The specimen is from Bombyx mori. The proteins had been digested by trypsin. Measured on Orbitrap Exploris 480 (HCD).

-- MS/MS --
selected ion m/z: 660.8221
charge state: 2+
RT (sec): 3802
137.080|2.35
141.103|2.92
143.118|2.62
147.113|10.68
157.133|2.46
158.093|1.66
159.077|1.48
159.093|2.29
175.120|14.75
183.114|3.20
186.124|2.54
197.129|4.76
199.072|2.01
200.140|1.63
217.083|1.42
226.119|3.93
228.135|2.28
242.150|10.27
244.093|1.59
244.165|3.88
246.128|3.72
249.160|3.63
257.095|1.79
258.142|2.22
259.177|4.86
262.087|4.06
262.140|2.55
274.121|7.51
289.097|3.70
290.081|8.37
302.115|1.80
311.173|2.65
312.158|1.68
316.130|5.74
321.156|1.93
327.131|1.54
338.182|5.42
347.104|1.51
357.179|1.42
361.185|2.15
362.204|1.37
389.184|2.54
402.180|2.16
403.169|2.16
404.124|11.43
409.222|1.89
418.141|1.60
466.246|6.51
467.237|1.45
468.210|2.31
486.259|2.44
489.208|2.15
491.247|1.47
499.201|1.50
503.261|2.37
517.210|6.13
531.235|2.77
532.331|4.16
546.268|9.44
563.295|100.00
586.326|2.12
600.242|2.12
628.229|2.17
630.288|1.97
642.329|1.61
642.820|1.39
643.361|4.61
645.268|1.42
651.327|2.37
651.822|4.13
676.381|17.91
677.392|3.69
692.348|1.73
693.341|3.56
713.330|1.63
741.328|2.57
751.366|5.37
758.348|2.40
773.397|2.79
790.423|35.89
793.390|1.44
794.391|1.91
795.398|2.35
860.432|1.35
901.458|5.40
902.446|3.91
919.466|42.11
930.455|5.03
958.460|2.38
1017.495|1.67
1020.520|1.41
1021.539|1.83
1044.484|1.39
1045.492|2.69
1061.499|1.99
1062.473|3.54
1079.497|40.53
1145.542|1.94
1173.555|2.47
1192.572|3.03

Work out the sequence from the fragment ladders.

At charge 2+, a precursor m/z of 660.8221 gives a neutral mass of 1319.630 Da.

Starting from water plus a proton (19.018), the y series reads from the C-terminus:
y1 175.120: +156.102 = R
y2 338.182: +163.062 = Y
y3 409.222: +71.040 = A
y4 466.246: +57.024 = G
y5 563.295: +97.049 = P
y6 676.381: +113.086 = L/I
y7 790.423: +114.042 = N
y8 919.466: +129.043 = E
y9 1079.497: +160.031 = C(+57.02)
y10 1192.572: +113.075 = L/I
MH+ - last y ion: 128.06 = perhaps Q, or A + G (order unknown)

Series: b; read from: N-terminus; start: a proton (1.007):
b 242.150: +241.143 = perhaps L/I + Q (order unknown)
b 402.180: +160.030 = C(+57.02)
b 645.268: +243.088 = perhaps D + Q, or E + N, or G + W (order unknown)
b 758.348: +113.080 = L/I

Result: [128.06]LC(cam)ENLPGAYR, incomplete where a mass is shown. Read L as L or I.

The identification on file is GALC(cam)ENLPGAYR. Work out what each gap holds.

128.06 = GA (calculated 128.059)
The whole peptide comes to 1319.629 Da, against 1319.630 measured.

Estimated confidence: 99%
Labelled peaks: y1-NH3 = 158.093, y1 = 175.120, internal NL-CO = 200.140, internal PGA = 226.119, internal NL = 228.135, b3 = 242.150, internal EN = 244.093, internal LC(cam)-CO = 246.128, internal C(cam)E-CO = 262.087, internal LC(cam) = 274.121, internal C(cam)E = 290.081, y2-NH3 = 321.156, y2 = 338.182, internal ENL = 357.179, internal PGAY = 389.184, b4 = 402.180, internal LC(cam)E = 403.169, internal C(cam)EN = 404.124, y3 = 409.222, y4 = 466.246, internal LC(cam)EN = 517.210, y5-NH3 = 546.268, y5 = 563.295, b6 = 645.268, prec-H2O²⁺ = 651.822, y6 = 676.381, b7-NH3 = 741.328, b7 = 758.348, y7-NH3 = 773.397, y7 = 790.423, y8-H2O = 901.458, y8-NH3 = 902.446, y8 = 919.466, y9-NH3 = 1062.473, y9 = 1079.497, y10 = 1192.572